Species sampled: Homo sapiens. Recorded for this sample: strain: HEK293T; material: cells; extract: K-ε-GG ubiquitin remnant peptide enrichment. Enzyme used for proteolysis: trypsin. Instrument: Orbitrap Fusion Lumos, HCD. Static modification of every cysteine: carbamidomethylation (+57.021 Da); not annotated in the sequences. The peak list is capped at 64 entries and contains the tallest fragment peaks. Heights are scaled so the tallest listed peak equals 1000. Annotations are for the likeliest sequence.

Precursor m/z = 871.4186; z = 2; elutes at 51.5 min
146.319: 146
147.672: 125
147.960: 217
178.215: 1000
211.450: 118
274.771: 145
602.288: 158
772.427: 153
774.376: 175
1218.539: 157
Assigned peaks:
602.288 y5
774.376 y7
1218.539 y11
Hits:
* [-17.0265]-QGK[+114.0429]INQMATAPDSQR - 0.60
Precursor neutral mass: 1740.823 Da